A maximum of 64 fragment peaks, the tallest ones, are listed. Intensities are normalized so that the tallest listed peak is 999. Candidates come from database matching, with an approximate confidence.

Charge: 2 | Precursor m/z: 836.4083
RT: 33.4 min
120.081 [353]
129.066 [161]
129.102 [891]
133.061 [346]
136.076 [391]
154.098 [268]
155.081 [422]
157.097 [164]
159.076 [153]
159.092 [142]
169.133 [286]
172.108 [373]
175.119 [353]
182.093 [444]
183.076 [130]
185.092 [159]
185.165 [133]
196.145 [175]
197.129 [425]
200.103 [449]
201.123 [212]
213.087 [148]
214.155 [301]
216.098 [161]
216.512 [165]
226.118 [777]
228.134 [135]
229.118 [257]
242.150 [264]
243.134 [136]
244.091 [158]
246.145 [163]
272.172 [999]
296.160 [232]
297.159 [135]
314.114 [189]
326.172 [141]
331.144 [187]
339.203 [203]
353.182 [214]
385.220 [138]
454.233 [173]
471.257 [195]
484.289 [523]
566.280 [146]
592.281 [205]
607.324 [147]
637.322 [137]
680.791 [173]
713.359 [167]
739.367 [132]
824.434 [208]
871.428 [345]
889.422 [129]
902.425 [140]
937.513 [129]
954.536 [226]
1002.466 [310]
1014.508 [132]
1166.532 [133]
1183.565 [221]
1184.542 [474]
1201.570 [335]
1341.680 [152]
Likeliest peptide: QAMGTNDVRLDPQLN
Estimated probability: 0.85
Modifications: none
Elemental formula: C68H114N22O25S
Calculated monoisotopic mass: 1670.8046 Da
Error: -1.5 ppm
Cleavages seen: 6 of 14
Measured neutral mass: 1670.802 Da
Order not shown by the fragments: Q1-A2, G4-D7, V8-D11, P12-Q13
Fragment assignments:
120.081 [353] (?)
129.066 [161] (?)
129.102 [891] (?)
133.061 [346] (y1)
136.076 [391] (?)
154.098 [268] (?)
155.081 [422] (?)
157.097 [164] (?)
159.076 [153] (?)
159.092 [142] (?)
169.133 [286] (?)
172.108 [373] (a2)
175.119 [353] (?)
182.093 [444] (b2-H2O)
183.076 [130] (b2-NH3)
185.092 [159] (?)
185.165 [133] (?)
196.145 [175] (?)
197.129 [425] (?)
200.103 [449] (b2)
201.123 [212] (?)
213.087 [148] (?)
214.155 [301] (?)
216.098 [161] (?)
216.512 [165] (?)
226.118 [777] (?)
228.134 [135] (y2-H2O)
229.118 [257] (y2-NH3)
242.150 [264] (?)
243.134 [136] (?)
244.091 [158] (?)
246.145 [163] (y2)
272.172 [999] (?)
296.160 [232] (?)
297.159 [135] (?)
314.114 [189] (b3-NH3)
326.172 [141] (int LDP)
331.144 [187] (b3)
339.203 [203] (int PQL)
353.182 [214] (?)
385.220 [138] (int RLD)
454.233 [173] (y4-NH3)
471.257 [195] (y4)
484.289 [523] (int DVRL)
566.280 [146] (?)
592.281 [205] (b11-H2O++)
607.324 [147] (?)
637.322 [137] (?)
680.791 [173] (?)
713.359 [167] (?)
739.367 [132] (?)
824.434 [208] (?)
871.428 [345] (?)
889.422 [129] (?)
902.425 [140] (?)
937.513 [129] (y8-NH3)
954.536 [226] (y8)
1002.466 [310] (?)
1014.508 [132] (?)
1166.532 [133] (?)
1183.565 [221] (b11-H2O)
1184.542 [474] (b11-NH3)
1201.570 [335] (b11)
1341.680 [152] (y12)

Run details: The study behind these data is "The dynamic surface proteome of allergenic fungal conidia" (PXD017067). Sample details: organism: Alternaria alternata; material: resting conidia. Proteins were subjected to digestion with trypsin. The mass spectrometer was Q Exactive.